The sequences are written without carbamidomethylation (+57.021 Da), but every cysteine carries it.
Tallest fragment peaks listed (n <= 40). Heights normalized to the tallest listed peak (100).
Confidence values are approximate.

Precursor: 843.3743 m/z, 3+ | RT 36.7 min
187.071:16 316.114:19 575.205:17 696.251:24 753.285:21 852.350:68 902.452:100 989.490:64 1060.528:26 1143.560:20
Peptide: HADEGGEGVTEADEAASPELTSAQ[+0.9840]R
Confidence in the match: moderate, 80%
Neutral mass: 2527.101 Da
Ion assignments: 902.452: y8 | 989.490: y9 | 1060.528: y10 | 696.251: b7 | 753.285: b8 | 852.350: b9 | 187.071: int. AD | 316.114: int. ADE

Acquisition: The sample under study is from Microbacterium sp. Sample conditions: strain: HG3. The protein sample was treated with trypsin for digestion. Acquisition instrument: Q Exactive HF.